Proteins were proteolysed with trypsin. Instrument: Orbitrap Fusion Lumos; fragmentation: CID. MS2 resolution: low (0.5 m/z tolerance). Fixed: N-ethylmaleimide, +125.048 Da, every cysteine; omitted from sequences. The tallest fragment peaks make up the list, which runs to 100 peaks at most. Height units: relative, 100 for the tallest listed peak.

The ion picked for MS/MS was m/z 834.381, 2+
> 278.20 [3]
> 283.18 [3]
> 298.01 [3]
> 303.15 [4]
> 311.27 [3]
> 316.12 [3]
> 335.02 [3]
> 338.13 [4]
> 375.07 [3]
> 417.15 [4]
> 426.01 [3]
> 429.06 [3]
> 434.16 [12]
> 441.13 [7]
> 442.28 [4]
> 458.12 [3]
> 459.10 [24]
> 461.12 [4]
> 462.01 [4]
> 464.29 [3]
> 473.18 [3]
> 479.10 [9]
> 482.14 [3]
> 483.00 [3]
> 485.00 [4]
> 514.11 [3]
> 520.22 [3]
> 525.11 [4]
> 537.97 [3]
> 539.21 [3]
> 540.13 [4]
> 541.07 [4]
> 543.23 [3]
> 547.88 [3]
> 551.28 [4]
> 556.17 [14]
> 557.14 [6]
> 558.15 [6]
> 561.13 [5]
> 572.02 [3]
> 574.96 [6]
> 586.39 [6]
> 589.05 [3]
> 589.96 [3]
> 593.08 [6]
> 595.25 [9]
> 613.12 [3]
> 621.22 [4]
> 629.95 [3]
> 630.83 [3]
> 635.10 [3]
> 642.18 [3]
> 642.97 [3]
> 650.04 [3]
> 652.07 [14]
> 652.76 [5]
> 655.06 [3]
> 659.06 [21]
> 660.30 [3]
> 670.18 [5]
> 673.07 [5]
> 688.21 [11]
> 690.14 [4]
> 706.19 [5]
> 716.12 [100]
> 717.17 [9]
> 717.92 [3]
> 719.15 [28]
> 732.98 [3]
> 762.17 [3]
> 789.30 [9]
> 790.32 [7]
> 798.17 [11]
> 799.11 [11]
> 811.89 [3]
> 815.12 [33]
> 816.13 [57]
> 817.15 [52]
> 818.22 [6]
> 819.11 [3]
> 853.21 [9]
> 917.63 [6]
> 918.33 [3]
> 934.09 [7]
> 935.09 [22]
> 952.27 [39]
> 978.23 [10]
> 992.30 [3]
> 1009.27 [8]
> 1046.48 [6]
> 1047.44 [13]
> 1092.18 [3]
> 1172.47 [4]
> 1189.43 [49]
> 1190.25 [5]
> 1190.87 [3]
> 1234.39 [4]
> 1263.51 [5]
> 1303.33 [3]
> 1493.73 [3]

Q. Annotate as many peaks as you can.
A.
303.15  y(2)
434.16  y(3)
659.06  y(5)
716.12  y(6)
815.12  y(7)
978.23  y(8)
1189.43  y(10)
595.25  y(10)²⁺
1303.33  y(11)
652.07  y(11)²⁺
479.10  b(5)
690.14  b(7)
853.21  b(8)
952.27  b(9)
1009.27  b(10)
1234.39  b(12)
417.15  y(3)-NH3
642.18  y(5)-NH3
798.17  y(7)-NH3
1172.47  y(10)-NH3
461.12  b(5)-H2O
462.01  b(5)-NH3
673.07  b(7)-NH3
935.09  b(9)-NH3
992.30  b(10)-NH3
717.17  y(6) iso1
1190.25  y(10) iso1

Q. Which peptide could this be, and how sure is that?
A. SGGYNPNYVGPQMQR
How sure: near certain

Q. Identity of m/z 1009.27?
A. Assignment for m/z 1009.27: b(10), i.e. the first 10 residues (SGGYNPNYVG), charge 1+.